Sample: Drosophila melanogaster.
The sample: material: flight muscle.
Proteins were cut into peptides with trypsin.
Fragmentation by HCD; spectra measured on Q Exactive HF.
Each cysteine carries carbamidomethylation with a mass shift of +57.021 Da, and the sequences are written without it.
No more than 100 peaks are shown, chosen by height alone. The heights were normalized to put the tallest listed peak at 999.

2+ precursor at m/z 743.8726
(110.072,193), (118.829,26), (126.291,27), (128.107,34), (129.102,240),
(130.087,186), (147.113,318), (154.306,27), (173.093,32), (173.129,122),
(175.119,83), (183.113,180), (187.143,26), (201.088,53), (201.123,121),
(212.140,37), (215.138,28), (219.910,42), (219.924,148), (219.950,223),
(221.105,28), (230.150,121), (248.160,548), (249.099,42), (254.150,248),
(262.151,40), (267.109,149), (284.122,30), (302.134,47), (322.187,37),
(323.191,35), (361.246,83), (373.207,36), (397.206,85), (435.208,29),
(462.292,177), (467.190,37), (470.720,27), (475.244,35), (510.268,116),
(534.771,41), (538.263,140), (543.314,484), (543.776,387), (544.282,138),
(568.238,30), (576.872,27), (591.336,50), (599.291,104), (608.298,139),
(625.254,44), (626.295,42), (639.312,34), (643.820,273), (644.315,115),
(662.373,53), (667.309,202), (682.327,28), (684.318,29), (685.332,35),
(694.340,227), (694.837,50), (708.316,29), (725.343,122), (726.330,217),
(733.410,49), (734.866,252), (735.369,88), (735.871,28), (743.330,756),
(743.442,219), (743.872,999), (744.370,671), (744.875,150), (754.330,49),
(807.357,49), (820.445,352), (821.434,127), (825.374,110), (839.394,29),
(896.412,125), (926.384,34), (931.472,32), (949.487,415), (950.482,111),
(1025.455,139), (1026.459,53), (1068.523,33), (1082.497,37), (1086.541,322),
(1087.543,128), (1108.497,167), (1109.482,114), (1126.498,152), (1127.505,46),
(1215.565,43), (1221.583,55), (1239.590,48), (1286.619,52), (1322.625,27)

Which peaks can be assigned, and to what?
y1 = 147.113 | y2 = 248.160 | y3 = 361.246 | y4 = 462.292 | y5 = 591.336 | y6 = 662.373 | y7 = 733.410 | y8 = 820.445 | y9 = 949.487 | y9++ = 475.244 | y10 = 1086.541 | y10++ = 543.776 | y11++ = 608.298 | y12 = 1286.619 | y12++ = 643.820 | y13++ = 694.340 | b2 = 201.123 | b5 = 538.263 | b6 = 667.309 | b7 = 754.330 | b8 = 825.374 | b9 = 896.412 | b10 = 1025.455 | b11 = 1126.498 | b12 = 1239.590 | y1-H2O = 129.102 | y1-NH3 = 130.087 | y2-H2O = 230.150 | y9-H2O = 931.472 | y10-H2O = 1068.523 | y10-H2O++ = 534.771 | y11-H2O++ = 599.291 | y13-H2O++ = 685.332 | b2-H2O = 183.113 | b3-H2O = 254.150 | b8-H2O = 807.357 | b11-H2O = 1108.497 | b12-H2O = 1221.583 | b13-H2O = 1322.625 | a2 = 173.129 | a5 = 510.268 | a6 = 639.312 | parent-H2O++ = 734.866 | parent++ = 743.872 | TA internal = 173.093 | TL-CO internal = 187.143 | AE internal = 201.088 | TL internal = 215.138 | EH-H2O internal = 249.099 | EH internal = 267.109 | TAE-H2O internal = 284.122 | TAE internal = 302.134 | AEHE internal = 467.190 | immonium H = 110.072 | y10++ isotope = 544.282 | y12++ isotope = 644.315 | y13++ isotope = 694.837 | parent-H2O++ isotope = 735.369 | parent-H2O++ 2nd isotope = 735.871 | parent++ isotope = 744.370 | parent++ 2nd isotope = 744.875 | y9 isotope = 950.482 | b10 isotope = 1026.459 | y10 isotope = 1087.543 | b11 isotope = 1127.505

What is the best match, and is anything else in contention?
VTAEHESAAETLTK
Chance of being right: 99%
Could also be: none

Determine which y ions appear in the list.
y1, y2, y3, y4, y5, y6, y7, y8, y9, y10, y11, y12 and y13.

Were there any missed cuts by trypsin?
No missed sites.